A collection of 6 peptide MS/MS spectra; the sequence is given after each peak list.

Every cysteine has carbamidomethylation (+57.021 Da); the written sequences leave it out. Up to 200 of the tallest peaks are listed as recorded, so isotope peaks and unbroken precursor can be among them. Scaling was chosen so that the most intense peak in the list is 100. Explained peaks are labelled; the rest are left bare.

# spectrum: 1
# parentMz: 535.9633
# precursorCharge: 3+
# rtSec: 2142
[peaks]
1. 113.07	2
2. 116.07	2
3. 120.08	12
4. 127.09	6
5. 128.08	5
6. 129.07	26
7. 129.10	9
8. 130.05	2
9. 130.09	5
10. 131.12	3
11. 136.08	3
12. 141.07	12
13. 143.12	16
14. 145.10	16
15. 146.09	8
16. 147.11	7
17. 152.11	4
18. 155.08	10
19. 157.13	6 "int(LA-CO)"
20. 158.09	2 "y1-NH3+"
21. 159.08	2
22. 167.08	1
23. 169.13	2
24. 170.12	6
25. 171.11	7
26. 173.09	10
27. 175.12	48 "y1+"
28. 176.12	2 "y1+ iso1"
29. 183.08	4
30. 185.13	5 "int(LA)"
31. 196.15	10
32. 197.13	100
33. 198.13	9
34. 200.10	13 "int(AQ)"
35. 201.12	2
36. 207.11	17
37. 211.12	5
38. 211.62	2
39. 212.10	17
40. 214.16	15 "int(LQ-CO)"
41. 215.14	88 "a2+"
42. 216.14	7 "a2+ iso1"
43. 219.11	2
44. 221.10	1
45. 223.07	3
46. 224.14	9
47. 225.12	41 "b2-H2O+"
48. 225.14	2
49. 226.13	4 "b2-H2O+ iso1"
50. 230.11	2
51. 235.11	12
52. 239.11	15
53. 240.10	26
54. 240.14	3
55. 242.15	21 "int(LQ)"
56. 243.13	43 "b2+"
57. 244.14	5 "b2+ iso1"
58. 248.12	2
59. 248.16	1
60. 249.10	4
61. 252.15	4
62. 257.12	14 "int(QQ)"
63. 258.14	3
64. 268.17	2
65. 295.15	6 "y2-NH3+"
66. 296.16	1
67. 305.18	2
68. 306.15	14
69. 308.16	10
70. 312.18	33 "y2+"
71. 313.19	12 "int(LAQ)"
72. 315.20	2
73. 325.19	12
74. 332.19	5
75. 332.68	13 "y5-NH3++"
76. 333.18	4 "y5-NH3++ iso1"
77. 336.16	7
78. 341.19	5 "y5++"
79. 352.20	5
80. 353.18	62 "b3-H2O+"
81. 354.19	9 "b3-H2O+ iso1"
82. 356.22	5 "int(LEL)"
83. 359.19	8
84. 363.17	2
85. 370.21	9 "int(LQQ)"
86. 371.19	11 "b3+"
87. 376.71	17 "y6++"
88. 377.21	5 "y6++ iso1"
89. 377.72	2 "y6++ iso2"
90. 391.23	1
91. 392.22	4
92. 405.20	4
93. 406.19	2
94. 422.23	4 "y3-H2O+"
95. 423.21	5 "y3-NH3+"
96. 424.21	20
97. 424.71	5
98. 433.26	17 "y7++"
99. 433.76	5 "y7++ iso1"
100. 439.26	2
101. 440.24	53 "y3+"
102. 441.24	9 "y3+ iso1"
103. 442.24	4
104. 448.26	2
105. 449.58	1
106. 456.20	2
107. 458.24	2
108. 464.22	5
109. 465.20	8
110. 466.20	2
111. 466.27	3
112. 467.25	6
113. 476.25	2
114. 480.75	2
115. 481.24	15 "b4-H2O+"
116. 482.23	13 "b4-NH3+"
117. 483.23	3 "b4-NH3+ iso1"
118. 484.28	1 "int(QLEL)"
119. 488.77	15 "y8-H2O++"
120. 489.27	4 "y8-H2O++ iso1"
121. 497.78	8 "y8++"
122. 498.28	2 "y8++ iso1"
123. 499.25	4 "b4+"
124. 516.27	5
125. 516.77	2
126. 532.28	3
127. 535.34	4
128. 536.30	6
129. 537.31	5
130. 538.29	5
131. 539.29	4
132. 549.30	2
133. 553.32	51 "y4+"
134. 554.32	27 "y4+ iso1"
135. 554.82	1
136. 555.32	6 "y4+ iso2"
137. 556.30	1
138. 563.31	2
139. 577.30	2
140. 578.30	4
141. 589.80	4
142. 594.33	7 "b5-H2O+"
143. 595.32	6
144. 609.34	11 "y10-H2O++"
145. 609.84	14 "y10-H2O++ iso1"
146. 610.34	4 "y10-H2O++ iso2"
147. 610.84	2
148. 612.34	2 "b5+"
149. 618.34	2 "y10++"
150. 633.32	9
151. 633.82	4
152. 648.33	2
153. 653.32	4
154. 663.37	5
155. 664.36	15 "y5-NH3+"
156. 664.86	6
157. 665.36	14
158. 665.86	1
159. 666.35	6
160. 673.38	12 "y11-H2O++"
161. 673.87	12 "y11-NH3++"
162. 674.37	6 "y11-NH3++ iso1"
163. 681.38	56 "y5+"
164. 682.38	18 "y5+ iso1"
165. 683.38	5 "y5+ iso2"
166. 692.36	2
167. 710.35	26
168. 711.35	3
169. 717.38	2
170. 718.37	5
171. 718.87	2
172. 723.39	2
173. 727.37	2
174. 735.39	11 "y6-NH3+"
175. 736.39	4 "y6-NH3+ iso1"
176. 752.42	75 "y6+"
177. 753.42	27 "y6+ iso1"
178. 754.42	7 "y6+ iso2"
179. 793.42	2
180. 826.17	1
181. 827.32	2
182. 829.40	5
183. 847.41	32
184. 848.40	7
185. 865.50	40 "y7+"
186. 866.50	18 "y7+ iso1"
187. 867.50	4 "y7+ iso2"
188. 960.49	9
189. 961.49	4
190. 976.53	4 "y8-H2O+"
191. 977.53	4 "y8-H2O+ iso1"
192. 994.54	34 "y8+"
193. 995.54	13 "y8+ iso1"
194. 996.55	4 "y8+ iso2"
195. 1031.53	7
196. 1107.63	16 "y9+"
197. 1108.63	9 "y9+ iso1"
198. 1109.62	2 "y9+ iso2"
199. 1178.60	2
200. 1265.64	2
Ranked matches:
1. ELQQLELAQIQHR, confident
Modifications: none
Formula: C69H116N22O22
Taxon: Homo sapiens

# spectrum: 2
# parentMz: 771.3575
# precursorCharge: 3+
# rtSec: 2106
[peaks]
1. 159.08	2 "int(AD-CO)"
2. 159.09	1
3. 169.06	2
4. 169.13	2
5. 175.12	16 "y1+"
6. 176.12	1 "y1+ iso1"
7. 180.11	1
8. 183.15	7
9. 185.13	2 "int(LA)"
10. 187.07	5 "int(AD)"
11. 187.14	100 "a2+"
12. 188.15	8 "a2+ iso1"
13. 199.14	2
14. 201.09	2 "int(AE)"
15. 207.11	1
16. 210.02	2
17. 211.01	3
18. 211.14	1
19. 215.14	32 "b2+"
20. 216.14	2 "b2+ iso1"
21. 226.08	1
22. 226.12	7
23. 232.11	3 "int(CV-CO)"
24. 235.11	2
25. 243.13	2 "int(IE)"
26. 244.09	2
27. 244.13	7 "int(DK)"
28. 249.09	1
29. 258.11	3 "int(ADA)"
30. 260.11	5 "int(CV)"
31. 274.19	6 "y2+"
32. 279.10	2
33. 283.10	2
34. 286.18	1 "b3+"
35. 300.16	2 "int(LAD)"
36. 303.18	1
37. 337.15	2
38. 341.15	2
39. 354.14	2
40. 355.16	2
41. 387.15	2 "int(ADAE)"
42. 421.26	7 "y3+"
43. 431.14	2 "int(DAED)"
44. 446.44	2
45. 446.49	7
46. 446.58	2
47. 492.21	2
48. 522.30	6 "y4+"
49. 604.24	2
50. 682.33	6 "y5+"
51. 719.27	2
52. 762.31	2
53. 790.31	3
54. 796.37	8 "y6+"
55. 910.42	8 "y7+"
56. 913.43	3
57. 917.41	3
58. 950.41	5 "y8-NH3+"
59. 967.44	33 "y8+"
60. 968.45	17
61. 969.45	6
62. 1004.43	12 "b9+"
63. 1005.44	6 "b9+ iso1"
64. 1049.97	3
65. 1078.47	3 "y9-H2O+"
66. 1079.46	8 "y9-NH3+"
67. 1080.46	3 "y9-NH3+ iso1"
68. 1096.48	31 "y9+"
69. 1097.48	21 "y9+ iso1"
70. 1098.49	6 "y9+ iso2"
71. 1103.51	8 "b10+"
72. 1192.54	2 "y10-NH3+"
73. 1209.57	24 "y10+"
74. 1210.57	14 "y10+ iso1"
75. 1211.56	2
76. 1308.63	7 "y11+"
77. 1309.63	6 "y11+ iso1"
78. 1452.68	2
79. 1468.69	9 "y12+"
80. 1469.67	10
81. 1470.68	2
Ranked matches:
1. TLADAEDKCVIEGNNCTFVR, confident
Modifications: only the fixed ones
Formula: C95H154N28O35S2
Taxon: Homo sapiens

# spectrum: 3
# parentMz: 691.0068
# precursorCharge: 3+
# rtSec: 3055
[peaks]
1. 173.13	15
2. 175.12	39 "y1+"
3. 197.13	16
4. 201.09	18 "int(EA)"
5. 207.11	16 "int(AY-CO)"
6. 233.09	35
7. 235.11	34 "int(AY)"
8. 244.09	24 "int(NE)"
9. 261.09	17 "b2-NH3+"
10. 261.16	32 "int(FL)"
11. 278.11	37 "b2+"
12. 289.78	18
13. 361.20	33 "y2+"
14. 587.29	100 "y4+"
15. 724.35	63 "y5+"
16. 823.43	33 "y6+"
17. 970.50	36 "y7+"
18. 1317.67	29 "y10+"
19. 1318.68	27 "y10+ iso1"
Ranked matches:
1. YNEAYISFLFVHPEWR, confident
Modifications: none
Formula: C101H135N23O25
Taxon: Homo sapiens

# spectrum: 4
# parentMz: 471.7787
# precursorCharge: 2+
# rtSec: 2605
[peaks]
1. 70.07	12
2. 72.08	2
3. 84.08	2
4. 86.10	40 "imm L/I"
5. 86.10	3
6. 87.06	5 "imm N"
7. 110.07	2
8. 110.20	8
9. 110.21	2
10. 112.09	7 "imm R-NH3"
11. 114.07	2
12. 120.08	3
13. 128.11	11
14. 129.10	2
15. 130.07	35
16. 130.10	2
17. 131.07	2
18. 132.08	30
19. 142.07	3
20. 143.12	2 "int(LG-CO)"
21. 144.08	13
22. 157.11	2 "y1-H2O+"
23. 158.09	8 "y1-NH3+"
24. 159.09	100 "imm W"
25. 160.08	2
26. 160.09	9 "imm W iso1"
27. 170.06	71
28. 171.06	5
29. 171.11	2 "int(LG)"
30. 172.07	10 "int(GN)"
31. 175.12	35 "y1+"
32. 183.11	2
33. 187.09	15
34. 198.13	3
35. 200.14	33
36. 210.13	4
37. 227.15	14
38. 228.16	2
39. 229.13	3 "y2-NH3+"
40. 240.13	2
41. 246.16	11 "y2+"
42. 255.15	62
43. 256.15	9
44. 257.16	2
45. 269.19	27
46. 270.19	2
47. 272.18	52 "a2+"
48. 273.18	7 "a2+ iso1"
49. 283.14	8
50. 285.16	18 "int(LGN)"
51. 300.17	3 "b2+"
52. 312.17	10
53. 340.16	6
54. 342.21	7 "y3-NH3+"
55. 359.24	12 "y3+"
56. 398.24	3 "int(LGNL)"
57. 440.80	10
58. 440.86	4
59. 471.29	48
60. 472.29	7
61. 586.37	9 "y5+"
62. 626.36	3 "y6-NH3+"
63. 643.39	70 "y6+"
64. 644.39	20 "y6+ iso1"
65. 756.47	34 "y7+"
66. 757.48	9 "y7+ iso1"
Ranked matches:
1. WLGNLLAR, confident
Modifications: none
Formula: C44H71N13O10
Taxon: Homo sapiens

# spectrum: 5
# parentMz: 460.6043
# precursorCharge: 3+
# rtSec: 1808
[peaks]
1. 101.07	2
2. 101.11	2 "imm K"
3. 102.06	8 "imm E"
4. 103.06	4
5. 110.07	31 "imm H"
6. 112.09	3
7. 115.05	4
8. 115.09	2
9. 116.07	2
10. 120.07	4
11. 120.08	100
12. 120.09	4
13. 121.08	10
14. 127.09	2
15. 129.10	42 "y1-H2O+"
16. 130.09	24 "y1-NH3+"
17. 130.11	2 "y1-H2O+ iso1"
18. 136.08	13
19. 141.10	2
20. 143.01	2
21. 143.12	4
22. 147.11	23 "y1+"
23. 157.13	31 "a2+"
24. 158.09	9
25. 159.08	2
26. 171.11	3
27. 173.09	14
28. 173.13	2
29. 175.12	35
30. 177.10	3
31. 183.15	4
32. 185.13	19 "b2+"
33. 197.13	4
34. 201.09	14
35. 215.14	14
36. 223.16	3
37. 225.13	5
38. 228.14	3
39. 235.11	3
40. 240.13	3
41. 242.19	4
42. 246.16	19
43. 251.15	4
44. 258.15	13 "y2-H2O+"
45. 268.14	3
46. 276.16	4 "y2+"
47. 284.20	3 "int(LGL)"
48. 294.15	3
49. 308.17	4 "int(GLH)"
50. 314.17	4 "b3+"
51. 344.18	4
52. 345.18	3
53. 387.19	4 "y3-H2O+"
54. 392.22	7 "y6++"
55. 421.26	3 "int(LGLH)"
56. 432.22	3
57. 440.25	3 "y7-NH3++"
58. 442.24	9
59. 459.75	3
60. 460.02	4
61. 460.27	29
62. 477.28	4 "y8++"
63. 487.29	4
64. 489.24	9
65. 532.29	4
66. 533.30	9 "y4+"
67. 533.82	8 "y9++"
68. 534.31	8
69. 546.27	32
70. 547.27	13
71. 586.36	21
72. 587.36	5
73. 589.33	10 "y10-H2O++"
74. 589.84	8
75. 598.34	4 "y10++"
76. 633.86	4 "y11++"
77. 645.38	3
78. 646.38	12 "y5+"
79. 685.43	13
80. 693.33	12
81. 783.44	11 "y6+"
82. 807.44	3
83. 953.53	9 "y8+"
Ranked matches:
1. LAELGLHLKEEK, confident
Modifications: none
Formula: C62H106N16O19
Taxon: Homo sapiens

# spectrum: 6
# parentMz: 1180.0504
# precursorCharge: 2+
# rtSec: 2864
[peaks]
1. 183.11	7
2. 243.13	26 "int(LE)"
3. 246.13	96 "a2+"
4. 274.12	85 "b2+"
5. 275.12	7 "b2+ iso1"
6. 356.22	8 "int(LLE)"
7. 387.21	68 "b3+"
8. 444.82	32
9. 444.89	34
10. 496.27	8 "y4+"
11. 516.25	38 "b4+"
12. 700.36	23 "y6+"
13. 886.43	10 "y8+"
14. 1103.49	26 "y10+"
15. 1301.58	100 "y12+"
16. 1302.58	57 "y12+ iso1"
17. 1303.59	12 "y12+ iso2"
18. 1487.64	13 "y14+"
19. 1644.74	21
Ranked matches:
1. CLLEVTGVADPTGCGEGFSYVK, fairly confident
Modifications: only the fixed ones
Formula: C102H159N25O35S2

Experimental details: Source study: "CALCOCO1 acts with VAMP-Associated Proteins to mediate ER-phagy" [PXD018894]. Organism(s): Homo sapiens. The protease here was trypsin. Tandem mass spectra were obtained on Q Exactive by means of HCD fragmentation.